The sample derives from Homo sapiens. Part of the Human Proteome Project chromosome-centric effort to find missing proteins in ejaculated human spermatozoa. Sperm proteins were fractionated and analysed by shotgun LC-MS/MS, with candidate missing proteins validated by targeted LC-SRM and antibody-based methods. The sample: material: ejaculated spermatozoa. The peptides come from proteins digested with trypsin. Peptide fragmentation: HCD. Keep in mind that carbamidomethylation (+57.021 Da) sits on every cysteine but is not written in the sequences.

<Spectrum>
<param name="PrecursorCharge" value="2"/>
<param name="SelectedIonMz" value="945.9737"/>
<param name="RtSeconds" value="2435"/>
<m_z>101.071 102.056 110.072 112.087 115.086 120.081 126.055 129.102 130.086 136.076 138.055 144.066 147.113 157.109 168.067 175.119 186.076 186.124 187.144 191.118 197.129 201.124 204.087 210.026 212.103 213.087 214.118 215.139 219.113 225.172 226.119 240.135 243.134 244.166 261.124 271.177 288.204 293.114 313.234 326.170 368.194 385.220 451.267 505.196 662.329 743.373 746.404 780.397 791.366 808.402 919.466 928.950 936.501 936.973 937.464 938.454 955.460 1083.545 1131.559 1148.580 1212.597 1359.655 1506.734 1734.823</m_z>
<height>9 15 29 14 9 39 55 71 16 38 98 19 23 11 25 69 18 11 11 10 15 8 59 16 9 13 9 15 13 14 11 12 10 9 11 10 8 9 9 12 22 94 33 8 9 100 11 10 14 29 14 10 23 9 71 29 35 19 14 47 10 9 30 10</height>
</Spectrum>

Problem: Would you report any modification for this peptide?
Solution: Negative.

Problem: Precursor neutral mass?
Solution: Evaluating 2 × (m/z − 1.00728) gives 1889.933 Da.

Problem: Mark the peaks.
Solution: 743.373 [y5], 385.220 [b3], 937.464 [precursor-NH3 2+], 175.119 [y1], 1148.580 [b9], 120.081 [imm F], 136.076 [imm Y], 955.460 [y7], 451.267 [y3], 1506.734 [y11], 808.402 [b6], 936.501 [b7], 368.194 [b3-NH3], 1083.545 [y8], 102.056 [imm E], 791.366 [b6-NH3], 112.087 [imm R-NH3], 1131.559 [b9-NH3], 919.466 [b7-NH3], 213.087 [internal PD], 157.109 [y1-H2O], 1734.823 [y13], 1212.597 [y9], 271.177 [y2-NH3], 1359.655 [y10], 293.114 [internal YE], 662.329 [b5-NH3], 936.973 [precursor-H2O 2+], 505.196 [internal PDYE], 288.204 [y2]

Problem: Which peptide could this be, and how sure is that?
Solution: RLDFFEKPDYEYLR
Confidence: very high

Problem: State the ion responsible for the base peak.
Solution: You are looking at y5 at m/z 743.373, which corresponds to the last 5 residues (YEYLR), charge 1+.